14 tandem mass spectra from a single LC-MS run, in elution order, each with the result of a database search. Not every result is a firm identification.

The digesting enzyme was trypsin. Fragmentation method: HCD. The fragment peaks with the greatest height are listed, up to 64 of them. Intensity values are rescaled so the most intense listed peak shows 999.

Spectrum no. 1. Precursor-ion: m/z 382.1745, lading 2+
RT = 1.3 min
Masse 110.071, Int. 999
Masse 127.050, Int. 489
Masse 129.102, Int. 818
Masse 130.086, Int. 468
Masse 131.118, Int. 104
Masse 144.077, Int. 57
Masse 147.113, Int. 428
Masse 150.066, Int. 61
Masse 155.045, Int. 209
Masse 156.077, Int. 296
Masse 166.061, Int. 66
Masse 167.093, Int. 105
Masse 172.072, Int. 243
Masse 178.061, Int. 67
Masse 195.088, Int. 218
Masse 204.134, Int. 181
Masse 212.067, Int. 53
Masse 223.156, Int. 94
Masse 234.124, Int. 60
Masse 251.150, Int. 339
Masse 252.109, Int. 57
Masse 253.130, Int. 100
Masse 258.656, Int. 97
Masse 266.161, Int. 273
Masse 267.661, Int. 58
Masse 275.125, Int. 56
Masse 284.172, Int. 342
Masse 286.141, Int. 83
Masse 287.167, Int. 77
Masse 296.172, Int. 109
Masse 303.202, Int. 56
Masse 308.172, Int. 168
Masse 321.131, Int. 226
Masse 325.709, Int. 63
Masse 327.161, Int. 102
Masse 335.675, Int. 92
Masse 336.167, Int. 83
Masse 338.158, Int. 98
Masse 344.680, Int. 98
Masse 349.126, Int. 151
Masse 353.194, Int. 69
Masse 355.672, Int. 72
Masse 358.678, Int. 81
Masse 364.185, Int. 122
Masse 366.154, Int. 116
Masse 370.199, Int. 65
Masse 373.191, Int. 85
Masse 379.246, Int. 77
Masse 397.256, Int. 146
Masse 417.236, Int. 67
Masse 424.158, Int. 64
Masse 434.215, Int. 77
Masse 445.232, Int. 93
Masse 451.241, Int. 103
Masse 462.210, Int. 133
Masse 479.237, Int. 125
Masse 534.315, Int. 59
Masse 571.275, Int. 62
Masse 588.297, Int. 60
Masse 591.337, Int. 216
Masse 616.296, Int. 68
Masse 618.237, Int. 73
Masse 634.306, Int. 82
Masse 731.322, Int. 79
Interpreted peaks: no ion series assigned
Peptide call: no peptide assigned
Measured neutral mass: 762.334 Da

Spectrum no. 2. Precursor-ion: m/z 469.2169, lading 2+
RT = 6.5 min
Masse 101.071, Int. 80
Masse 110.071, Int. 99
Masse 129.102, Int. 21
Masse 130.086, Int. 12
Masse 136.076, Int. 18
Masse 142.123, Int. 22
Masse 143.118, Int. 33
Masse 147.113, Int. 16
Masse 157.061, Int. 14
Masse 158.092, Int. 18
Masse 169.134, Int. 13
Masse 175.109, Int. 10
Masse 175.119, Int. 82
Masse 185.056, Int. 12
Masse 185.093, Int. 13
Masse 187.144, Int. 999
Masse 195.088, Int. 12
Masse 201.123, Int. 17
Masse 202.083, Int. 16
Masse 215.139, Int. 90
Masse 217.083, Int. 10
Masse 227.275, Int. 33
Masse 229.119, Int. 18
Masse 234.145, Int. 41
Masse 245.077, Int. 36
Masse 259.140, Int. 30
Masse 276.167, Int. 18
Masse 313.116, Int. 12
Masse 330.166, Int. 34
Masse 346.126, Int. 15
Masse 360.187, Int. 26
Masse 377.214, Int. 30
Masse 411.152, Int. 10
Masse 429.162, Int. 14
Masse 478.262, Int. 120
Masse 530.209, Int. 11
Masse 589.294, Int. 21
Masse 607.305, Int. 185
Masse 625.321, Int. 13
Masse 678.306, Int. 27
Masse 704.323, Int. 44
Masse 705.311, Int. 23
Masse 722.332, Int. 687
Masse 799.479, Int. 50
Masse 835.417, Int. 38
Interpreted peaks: no ion series assigned
Peptide call: no peptide assigned
Measured neutral mass: 936.419 Da

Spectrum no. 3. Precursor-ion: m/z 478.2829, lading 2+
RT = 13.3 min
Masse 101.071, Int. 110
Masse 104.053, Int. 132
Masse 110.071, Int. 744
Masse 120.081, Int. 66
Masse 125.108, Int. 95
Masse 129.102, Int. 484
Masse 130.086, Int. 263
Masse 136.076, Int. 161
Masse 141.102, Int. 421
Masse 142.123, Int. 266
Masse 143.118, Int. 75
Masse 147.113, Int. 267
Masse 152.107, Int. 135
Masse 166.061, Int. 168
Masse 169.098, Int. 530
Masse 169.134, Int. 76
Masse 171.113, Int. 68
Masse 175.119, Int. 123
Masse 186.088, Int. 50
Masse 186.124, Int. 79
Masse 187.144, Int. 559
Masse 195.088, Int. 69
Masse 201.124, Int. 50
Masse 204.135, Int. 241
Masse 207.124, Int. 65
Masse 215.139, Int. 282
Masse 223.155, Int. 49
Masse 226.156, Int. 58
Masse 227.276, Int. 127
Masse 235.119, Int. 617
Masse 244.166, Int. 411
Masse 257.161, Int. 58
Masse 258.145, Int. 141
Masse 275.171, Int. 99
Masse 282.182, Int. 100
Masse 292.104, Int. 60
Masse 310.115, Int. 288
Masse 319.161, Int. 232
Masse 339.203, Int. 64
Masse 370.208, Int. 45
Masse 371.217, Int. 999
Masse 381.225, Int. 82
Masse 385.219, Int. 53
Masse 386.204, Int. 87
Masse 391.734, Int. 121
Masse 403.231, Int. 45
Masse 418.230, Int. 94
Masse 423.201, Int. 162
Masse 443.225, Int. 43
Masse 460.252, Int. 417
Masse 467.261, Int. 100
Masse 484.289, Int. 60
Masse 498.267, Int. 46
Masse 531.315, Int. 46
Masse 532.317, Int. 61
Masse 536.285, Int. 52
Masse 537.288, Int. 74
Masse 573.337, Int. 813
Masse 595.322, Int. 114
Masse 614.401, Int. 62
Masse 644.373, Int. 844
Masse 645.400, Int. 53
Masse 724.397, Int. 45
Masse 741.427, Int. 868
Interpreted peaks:
- 101.071: Q immonium
- 129.102: y1-H2O
- 130.086: y1-NH3
- 141.102: int PA-CO
- 143.118: int LG-CO
- 147.113: y1
- 169.098: int PA
- 171.113: int LG
- 186.088: int GQ
- 187.144: a2
- 215.139: b2
- 257.161: y2-H2O
- 258.145: y2-NH3
- 275.171: y2
- 282.182: int PAL
- 339.203: int PALG
- 370.208: int ALGQ
- 371.217: y7(2+)
- 385.219: y3-H2O
- 386.204: y3-NH3
- 403.231: y3
- 443.225: y4-NH3
- 460.252: y4
- 467.261: int PALGQ
- 573.337: y5
- 595.322: int PALGQQ
- 644.373: y6
- 724.397: y7-NH3
- 741.427: y7
Peptide call: LTPALGQQK - 99%
Elemental formula: C42H74N12O13 | Explained intensity: 61% | Measured neutral mass: 954.551 Da | Order not fixed by the main ion series: L1-T2

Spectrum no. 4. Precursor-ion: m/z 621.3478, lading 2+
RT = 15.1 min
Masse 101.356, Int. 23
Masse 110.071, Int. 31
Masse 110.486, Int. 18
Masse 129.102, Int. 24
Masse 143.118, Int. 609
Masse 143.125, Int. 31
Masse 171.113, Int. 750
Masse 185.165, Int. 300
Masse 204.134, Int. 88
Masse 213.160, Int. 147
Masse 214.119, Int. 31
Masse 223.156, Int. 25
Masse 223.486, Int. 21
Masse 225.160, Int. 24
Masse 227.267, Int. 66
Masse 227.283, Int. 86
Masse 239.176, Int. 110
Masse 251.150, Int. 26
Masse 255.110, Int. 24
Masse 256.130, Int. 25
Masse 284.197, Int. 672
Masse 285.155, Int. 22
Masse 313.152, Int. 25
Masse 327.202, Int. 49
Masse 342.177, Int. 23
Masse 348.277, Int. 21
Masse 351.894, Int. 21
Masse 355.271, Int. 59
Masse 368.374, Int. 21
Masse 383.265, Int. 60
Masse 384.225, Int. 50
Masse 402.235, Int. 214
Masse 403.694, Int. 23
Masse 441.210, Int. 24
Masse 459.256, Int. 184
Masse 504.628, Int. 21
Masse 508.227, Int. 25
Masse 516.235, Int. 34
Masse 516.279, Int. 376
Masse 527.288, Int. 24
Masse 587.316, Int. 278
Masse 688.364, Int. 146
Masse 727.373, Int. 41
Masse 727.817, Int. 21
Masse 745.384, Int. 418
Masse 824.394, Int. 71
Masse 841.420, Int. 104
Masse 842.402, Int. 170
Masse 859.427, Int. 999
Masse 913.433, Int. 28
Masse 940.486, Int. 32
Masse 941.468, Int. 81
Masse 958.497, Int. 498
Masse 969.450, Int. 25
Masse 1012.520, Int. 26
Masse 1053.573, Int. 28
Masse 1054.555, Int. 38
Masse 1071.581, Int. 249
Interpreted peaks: no ion series assigned
Peptide call: unassigned
Measured neutral mass: 1240.681 Da

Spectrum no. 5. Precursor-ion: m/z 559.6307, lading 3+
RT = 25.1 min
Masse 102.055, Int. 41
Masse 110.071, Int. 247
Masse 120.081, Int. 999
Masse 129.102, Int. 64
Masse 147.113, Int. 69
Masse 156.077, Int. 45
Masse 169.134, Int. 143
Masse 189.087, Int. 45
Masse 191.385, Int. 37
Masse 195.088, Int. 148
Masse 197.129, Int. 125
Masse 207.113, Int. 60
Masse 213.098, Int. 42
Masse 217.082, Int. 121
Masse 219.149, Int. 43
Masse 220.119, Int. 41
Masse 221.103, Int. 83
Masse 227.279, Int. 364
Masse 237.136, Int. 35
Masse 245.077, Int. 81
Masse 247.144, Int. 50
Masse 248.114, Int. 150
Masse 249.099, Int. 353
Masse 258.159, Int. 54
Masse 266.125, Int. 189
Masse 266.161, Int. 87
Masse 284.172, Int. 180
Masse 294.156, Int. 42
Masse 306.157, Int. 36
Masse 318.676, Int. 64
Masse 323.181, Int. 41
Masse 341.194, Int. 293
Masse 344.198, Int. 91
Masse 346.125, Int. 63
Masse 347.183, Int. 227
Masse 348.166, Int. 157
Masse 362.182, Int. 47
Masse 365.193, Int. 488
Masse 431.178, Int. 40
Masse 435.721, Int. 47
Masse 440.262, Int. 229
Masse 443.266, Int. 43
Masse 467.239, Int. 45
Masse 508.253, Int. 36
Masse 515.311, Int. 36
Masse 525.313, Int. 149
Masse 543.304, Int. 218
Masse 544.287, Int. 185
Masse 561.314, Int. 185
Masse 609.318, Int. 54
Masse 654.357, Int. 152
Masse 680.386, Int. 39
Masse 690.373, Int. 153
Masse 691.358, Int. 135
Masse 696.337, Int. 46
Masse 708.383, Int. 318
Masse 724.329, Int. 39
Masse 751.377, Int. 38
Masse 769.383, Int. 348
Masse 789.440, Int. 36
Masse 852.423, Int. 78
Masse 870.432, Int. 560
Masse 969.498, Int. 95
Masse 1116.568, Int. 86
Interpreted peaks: no ion series assigned
Peptide call: no confident match
Measured neutral mass: 1675.870 Da

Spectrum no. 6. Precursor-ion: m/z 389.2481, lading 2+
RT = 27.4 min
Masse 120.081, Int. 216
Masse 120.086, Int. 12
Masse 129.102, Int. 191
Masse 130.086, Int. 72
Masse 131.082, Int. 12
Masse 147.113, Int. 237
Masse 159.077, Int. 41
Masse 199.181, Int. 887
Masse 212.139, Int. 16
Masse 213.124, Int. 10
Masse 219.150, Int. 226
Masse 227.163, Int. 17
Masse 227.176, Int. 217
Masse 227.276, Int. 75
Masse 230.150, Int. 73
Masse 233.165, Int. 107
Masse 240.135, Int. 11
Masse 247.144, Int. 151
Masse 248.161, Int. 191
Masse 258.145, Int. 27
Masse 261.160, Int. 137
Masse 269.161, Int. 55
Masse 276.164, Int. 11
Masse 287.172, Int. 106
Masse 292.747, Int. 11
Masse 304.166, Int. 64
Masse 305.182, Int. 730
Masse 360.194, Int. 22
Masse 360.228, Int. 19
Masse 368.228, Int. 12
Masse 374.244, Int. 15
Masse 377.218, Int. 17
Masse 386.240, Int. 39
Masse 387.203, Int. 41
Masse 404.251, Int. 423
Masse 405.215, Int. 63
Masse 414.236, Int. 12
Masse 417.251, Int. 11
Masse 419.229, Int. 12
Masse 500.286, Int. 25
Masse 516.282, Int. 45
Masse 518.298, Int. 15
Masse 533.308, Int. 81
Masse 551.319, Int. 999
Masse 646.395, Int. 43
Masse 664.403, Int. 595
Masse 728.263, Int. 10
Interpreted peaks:
- 120.081: F immonium
- 129.102: y1-H2O
- 130.086: y1-NH3
- 131.082: int GT-CO
- 147.113: y1
- 159.077: int GT
- 199.181: a2
- 219.150: int FV-CO
- 227.176: b2
- 230.150: y2-H2O
- 233.165: int LF-CO
- 240.135: int VGT-H2O
- 247.144: int FV
- 248.161: y2
- 258.145: int VGT
- 261.160: int LF
- 276.164: y5(2+)
- 287.172: y3-H2O
- 304.166: int FVG
- 305.182: y3
- 360.228: int LFV
- 374.244: b3
- 386.240: y4-H2O
- 404.251: y4
- 405.215: int FVGT
- 417.251: int LFVG
- 533.308: y5-H2O
- 551.319: y5
- 646.395: y6-H2O
- 664.403: y6
Peptide call: ILFVGTK - 95%
Elemental formula: C38H64N8O9 | Explained intensity: 94% | Measured neutral mass: 776.482 Da | Order not fixed by the main ion series: none

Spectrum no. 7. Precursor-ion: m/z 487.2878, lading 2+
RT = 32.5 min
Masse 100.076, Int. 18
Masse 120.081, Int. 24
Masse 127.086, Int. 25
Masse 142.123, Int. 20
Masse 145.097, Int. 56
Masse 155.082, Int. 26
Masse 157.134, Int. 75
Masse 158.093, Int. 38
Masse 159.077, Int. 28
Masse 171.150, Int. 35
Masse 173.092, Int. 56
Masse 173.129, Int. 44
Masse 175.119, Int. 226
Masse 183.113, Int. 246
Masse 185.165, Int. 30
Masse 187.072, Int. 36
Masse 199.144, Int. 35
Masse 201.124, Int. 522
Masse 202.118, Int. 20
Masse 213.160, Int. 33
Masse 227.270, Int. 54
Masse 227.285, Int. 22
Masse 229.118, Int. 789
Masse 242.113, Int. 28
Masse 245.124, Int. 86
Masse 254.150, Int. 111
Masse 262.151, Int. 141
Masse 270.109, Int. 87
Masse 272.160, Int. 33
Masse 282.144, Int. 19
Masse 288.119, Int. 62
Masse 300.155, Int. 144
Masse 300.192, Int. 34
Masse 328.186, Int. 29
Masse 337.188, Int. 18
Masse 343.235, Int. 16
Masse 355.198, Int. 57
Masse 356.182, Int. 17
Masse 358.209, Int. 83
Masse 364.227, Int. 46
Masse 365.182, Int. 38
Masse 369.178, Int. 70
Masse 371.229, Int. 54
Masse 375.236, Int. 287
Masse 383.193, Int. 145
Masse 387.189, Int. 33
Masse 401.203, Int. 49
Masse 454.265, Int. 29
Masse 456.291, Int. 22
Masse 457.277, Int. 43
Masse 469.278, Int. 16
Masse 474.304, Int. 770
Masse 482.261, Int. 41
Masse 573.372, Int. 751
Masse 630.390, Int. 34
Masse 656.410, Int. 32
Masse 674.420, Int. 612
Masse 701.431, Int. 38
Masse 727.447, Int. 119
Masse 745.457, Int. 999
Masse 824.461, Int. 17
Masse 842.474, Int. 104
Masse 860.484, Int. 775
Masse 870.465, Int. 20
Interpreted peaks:
- 158.093: y1-NH3
- 159.077: int DA-CO
- 175.119: y1
- 185.165: int VL-CO
- 187.072: int DA
- 201.124: a2
- 213.160: int VL
- 229.118: b2
- 245.124: y2-NH3
- 262.151: y2
- 272.160: a3
- 282.144: b3-H2O
- 300.155: b3
- 364.227: y7-H2O(2+)
- 656.410: y6-H2O
- 674.420: y6
- 727.447: y7-H2O
- 745.457: y7
- 842.474: y8-H2O
- 860.484: y8
Peptide call: LDAVLISSR - 35% or LDAVLLSSR - 35% or LDAVLSISR - 5%
Measured neutral mass: 972.561 Da

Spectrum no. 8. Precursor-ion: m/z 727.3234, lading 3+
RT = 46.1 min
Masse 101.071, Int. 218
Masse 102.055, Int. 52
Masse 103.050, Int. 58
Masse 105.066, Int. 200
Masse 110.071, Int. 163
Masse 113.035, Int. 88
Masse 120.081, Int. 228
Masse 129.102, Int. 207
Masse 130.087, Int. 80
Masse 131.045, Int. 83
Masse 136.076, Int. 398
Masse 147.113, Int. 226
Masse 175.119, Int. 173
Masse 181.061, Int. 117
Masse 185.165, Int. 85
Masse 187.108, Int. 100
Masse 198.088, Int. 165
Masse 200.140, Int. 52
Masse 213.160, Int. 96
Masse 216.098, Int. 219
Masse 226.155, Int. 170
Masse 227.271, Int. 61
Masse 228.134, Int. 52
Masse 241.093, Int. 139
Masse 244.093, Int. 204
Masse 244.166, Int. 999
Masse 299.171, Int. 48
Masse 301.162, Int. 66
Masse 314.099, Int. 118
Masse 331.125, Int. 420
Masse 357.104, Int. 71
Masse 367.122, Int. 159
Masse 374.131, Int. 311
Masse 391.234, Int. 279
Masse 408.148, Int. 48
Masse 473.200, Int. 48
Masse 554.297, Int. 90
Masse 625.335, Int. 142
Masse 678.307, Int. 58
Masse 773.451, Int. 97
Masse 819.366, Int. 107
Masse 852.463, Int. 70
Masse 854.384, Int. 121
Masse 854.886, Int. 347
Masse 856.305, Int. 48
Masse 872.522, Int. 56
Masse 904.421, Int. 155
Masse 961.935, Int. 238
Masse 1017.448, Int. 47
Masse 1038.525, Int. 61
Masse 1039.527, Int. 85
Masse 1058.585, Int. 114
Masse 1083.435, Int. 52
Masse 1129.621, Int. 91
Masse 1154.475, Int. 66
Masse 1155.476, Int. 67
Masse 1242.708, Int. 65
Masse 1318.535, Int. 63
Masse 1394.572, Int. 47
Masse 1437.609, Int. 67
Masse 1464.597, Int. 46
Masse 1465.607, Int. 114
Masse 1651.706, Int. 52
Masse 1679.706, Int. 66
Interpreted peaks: no ion series assigned
Peptide call: no peptide assigned
Measured neutral mass: 2178.948 Da

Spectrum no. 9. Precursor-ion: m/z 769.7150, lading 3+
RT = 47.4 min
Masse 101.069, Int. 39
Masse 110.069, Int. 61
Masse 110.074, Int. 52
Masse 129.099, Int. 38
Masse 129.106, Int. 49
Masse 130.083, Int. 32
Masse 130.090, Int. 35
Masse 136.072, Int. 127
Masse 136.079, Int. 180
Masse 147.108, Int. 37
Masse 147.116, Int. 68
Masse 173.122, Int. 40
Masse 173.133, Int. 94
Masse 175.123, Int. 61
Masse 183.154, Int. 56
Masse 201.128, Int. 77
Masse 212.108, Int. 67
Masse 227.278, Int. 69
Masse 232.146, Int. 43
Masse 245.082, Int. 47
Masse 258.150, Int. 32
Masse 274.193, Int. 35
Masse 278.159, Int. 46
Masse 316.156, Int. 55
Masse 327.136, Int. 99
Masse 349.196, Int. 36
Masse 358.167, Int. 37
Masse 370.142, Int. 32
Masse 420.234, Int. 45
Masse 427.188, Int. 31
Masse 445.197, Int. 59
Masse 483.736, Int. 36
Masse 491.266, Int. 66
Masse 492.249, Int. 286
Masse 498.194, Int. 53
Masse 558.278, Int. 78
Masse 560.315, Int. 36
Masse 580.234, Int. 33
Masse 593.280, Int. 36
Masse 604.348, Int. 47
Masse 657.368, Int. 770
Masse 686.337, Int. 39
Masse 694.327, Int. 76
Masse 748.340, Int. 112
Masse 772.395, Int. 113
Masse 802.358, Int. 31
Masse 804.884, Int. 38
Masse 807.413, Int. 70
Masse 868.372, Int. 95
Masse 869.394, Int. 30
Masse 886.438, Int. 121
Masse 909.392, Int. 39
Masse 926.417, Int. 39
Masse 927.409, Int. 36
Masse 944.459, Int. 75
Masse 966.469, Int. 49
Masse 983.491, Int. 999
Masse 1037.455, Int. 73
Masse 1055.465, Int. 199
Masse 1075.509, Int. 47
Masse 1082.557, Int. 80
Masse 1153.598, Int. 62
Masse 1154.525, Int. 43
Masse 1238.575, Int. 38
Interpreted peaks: no ion series assigned
Peptide call: no reliable match
Measured neutral mass: 2306.123 Da

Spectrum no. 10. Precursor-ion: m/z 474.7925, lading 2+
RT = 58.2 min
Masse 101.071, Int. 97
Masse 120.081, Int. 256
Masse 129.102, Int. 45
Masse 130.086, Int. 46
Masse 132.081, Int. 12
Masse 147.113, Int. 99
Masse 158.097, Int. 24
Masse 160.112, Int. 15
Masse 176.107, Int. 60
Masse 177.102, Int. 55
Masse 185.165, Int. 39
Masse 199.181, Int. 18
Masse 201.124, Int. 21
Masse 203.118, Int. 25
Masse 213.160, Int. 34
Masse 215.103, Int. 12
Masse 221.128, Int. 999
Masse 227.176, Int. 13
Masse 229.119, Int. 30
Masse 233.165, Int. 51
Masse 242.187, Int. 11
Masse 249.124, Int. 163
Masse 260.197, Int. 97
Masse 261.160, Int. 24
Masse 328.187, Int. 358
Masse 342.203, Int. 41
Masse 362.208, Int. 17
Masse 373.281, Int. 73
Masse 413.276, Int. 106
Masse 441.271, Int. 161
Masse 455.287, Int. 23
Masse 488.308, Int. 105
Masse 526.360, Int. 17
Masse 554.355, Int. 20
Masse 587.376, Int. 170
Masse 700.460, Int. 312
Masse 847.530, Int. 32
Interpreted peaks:
- 120.081: F immonium
- 129.102: y1-H2O
- 130.086: y1-NH3
- 147.113: y1
- 233.165: a2
- 242.187: y2-H2O
- 260.197: y2
- 261.160: b2
- 488.308: y4
Peptide call: LFLSVELK - 70%
Measured neutral mass: 947.570 Da

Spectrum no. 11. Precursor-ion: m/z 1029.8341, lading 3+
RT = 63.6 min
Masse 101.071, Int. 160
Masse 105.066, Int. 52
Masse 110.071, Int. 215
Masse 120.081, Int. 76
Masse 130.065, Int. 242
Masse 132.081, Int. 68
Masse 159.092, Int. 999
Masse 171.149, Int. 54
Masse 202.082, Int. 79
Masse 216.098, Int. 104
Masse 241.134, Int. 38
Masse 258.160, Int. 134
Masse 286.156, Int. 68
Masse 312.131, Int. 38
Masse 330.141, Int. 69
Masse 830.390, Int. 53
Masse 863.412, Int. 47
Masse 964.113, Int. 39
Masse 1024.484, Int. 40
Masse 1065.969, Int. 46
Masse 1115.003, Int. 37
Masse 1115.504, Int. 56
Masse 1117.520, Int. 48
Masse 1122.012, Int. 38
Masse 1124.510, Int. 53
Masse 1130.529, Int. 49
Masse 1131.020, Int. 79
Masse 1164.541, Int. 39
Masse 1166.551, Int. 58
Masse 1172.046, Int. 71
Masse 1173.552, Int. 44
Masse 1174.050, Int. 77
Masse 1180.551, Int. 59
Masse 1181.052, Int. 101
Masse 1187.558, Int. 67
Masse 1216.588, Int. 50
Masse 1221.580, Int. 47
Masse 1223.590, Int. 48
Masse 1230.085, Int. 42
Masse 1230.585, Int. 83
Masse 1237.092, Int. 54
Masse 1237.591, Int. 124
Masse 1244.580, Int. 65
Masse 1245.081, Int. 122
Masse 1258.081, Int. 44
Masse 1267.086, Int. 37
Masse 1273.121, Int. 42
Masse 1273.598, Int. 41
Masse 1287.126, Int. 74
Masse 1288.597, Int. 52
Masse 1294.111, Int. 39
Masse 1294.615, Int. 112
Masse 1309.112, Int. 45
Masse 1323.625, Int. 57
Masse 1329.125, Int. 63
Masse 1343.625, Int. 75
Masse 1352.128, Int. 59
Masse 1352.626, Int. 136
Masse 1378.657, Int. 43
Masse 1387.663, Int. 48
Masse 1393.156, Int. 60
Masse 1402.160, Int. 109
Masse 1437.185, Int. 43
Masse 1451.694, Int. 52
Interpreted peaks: no ion series assigned
Peptide call: no confident match
Measured neutral mass: 3086.480 Da

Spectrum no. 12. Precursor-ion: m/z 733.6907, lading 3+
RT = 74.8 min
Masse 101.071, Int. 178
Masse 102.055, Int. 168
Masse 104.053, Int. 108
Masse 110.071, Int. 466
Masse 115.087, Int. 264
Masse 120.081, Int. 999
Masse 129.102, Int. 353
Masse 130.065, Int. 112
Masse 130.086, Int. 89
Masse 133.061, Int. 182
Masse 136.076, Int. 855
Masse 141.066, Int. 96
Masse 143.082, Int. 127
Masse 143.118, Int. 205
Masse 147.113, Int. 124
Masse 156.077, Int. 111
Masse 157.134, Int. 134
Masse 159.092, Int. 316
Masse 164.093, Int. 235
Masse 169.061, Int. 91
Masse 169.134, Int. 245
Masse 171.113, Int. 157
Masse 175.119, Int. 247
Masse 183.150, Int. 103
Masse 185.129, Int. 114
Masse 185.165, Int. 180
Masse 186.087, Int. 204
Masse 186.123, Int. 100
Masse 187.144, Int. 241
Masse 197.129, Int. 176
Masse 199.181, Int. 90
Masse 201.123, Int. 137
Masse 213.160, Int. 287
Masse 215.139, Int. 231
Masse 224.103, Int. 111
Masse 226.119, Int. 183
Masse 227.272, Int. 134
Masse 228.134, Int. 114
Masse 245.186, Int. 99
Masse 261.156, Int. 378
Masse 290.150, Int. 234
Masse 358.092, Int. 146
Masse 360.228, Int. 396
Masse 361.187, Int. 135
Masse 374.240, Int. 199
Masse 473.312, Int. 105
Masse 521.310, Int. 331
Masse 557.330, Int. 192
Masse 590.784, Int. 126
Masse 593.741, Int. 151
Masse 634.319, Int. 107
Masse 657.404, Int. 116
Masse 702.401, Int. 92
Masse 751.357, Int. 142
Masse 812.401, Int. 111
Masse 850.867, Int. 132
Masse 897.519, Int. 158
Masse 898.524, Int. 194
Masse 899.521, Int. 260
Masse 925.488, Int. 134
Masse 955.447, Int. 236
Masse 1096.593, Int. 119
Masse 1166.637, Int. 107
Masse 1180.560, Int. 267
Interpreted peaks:
- 101.071: Q immonium
- 102.055: E immonium
- 120.081: F immonium
- 159.092: W immonium
- 175.119: y1
- 590.784: y11(2+)
- 751.357: y7
- 955.447: y9
- 1180.560: y11
Peptide call: FSWTPTWLPQGFSEVSSSR - 40%
Measured neutral mass: 2198.050 Da

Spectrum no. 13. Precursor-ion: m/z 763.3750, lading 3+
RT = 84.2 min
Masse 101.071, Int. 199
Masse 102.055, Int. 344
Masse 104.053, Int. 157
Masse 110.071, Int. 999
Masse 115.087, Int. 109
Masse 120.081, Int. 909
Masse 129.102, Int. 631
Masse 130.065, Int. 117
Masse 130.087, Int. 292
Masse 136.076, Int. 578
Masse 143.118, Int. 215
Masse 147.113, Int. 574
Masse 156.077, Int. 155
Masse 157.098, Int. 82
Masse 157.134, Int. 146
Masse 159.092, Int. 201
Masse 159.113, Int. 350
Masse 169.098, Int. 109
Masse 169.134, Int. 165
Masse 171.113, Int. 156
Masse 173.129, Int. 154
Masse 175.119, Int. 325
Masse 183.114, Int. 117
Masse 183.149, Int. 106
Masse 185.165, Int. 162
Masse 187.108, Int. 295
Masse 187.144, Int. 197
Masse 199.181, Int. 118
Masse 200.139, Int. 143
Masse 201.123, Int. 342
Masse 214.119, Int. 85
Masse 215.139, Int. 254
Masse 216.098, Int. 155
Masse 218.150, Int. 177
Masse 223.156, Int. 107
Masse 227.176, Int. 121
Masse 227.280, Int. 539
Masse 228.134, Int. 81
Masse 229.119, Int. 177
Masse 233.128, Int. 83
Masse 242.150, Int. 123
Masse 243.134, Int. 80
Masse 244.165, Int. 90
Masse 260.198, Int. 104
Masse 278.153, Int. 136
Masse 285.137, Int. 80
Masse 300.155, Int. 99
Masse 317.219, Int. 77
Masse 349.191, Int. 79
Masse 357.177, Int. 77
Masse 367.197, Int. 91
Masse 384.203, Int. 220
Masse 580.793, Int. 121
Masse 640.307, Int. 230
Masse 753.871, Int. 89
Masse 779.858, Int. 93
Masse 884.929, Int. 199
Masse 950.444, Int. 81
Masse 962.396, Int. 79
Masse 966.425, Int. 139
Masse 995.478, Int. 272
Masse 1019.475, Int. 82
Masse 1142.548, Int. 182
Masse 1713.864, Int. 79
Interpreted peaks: no ion series assigned
Peptide call: no reliable match
Measured neutral mass: 2287.103 Da

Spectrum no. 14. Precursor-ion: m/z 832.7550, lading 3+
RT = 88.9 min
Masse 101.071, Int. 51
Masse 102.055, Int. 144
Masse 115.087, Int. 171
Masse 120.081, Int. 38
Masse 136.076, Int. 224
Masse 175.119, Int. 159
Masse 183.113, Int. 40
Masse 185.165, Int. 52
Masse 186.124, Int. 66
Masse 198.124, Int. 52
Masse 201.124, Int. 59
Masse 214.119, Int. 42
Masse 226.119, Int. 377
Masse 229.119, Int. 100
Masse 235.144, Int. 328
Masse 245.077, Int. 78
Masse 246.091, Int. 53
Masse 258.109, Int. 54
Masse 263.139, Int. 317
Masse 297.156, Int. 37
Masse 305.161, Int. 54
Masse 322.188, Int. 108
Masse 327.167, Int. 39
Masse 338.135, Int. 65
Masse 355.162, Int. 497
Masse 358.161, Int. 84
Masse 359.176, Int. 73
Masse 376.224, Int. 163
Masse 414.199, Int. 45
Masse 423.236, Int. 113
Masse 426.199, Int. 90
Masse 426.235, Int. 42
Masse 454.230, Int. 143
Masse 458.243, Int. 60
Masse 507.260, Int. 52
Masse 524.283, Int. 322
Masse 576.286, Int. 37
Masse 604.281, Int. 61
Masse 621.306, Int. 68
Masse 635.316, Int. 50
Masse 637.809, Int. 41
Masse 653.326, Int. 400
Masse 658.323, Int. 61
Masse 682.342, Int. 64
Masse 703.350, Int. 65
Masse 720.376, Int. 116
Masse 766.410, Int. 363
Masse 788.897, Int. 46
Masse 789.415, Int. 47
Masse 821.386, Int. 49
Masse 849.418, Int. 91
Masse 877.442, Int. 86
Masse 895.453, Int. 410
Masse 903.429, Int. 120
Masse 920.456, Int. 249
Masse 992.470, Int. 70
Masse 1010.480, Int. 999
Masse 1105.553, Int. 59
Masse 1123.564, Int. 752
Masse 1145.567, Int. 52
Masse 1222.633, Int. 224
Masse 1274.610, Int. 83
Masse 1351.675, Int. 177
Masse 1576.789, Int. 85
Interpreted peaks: no ion series assigned
Peptide call: unassigned
Measured neutral mass: 2495.243 Da